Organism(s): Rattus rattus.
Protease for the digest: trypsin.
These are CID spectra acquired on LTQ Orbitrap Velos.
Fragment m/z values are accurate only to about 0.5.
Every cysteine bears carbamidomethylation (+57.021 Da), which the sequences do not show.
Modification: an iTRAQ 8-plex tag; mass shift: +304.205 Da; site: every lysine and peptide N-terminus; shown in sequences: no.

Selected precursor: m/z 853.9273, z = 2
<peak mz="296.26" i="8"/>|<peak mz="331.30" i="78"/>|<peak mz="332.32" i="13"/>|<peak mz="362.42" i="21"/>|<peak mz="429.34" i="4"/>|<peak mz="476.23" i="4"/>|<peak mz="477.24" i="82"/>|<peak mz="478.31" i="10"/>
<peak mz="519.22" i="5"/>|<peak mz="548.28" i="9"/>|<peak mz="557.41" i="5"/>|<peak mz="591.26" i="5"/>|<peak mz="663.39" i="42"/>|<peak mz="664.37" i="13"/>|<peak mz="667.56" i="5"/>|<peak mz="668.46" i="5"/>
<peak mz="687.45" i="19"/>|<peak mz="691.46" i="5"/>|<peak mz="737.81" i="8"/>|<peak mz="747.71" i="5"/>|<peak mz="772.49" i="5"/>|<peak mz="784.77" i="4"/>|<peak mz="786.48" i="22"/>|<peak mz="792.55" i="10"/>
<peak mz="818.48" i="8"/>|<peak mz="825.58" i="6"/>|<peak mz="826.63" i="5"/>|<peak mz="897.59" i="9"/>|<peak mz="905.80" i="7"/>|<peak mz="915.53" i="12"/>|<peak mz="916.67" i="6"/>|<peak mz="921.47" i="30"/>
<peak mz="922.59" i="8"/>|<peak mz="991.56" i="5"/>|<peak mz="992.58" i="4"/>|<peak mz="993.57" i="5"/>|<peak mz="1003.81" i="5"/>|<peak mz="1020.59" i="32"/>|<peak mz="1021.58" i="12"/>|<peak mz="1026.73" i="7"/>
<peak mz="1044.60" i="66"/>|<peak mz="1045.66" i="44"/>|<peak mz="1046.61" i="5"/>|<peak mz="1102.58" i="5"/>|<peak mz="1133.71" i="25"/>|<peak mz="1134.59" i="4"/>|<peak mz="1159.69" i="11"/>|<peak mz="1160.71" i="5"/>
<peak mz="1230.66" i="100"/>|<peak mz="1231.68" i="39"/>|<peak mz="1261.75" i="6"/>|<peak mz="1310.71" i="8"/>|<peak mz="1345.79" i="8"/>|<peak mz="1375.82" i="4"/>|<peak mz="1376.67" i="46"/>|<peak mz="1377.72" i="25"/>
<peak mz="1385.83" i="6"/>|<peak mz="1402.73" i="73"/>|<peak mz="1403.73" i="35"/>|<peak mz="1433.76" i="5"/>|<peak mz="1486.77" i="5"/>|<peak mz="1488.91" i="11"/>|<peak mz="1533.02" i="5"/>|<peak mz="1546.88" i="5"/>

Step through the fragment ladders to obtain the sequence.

Precursor m/z = 853.9273, charge = 2+, neutral mass = 1705.840 Da.

From a start of water plus a proton (19.018), the y ions read from the C-terminal end:
y? 331.30: +312.28 = possibly R + R
y? 687.45: +356.15 = an unread stretch
y? 786.48: +99.03 = V
y? 915.53: +129.05 = E
y? 1044.60: +129.07 = E
y? 1159.69: +115.09 = D
y? 1230.66: +70.97 = A
y? 1345.79: +115.13 = D
From the final y ion to the full peptide (MH+): 361.06 = G with the terminal +304.21

The b ladder begins at 1.007 (a proton) and is read from the N-terminus:
b1 362.42: +361.41 = G with the terminal +304.21
b2 477.24: +114.82 = D
b3 548.28: +71.04 = A
b4 663.39: +115.11 = D
b5 792.55: +129.16 = E
b6 921.47: +128.92 = E
b7 1020.59: +99.12 = V
b8 1133.71: +113.12 = L/I
b9 1261.75: +128.04 = Q
b10 1376.67: +114.92 = D
b11 1433.76: +57.09 = G
Subtract the last b ion from the whole peptide (MH+, less water): 255.08 = a gap consistent with R + V

These steps get as far as GDADEEVLQDG[gap 255.08], leaving the gaps open. I and L are not distinguished.

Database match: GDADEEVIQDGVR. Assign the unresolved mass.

VR accounts for the 255.08 gap (calc. 255.170).
Whole peptide: calculated 1705.843 Da, measured 1705.840.

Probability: 99%
Peak annotations: y3 (331.30), b1 (362.42), y4-NH3 (429.34), b2 (477.24), b2 isotope (478.31), b3 (548.28), y5-NH3 (557.41), b4 (663.39), b4 isotope (664.37), y6 (687.45), y7 (786.48), b5 (792.55), y8-H2O (897.59), y8 (915.53), y8 isotope (916.67), b6 (921.47), b6 isotope (922.59), b7 (1020.59), b7 isotope (1021.58), y9-H2O (1026.73), y9 (1044.60), y9 isotope (1045.66), b8 (1133.71), b8 isotope (1134.59), y10 (1159.69), y10 isotope (1160.71), y11 (1230.66), y11 isotope (1231.68), b9 (1261.75), y12 (1345.79), b10 (1376.67), b10 isotope (1377.72), b11 (1433.76)